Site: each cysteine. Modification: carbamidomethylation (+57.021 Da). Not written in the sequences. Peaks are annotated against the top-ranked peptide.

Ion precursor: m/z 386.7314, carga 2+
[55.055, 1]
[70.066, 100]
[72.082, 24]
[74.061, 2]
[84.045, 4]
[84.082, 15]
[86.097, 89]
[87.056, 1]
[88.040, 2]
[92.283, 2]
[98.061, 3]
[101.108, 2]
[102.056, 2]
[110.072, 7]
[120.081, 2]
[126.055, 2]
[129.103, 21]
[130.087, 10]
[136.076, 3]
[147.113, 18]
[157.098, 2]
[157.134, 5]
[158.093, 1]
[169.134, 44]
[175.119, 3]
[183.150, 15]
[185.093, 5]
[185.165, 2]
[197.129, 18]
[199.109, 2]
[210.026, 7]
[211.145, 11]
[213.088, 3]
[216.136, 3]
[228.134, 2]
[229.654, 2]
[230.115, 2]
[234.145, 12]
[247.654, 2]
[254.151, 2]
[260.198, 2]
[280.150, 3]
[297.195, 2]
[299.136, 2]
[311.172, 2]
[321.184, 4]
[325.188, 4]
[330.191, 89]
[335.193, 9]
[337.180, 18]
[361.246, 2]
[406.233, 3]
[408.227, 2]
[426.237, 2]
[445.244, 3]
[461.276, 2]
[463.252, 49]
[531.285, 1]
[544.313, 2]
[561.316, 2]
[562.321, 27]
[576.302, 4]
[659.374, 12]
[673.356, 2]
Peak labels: 147.113 (y1+ +K); 234.145 (y2+ +S); 335.193 (y3+ +T); 406.233 (y4+ +A); 463.252 (y5+ +G); 562.321 (y6+ +V); 659.374 (y7+ +P); 330.191 (y7++); 211.145 (b2+ +LP); 129.103 (y1-H2O+); 130.087 (y1-NH3+); 216.136 (y2-H2O+); 445.244 (y5-H2O+); 544.313 (y6-H2O+); 321.184 (y7-H2O++); 183.150 (a2+); 157.098 (int(VG)); 169.134 (int(PV-CO)); 197.129 (int(PV)); 228.134 (int(VGA)); 230.115 (int(GAT)); 254.151 (int(PVG)); 325.188 (int(PVGA)); 426.237 (int(PVGAT)); 70.066 (imm P); 72.082 (imm V); 74.061 (imm T); 84.082 (imm K-NH3); 86.097 (imm L/I); 101.108 (imm K)
First choice: LPVGATSK [99%]
Monoisotopic mass: 771.4491 Da
Mass error: -1.0 ppm
Matched intensity: 85%
Backbone bonds with an ion: 7 of 7
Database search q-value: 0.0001
Measured neutral mass: 771.448 Da
Order not fixed by the main ion series: none

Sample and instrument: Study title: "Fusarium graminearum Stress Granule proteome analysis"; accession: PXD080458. Derived from Fusarium graminearum. Sample details: extract: stress granule-enriched fraction. Enzyme: trypsin. The peptides were measured on Q Exactive.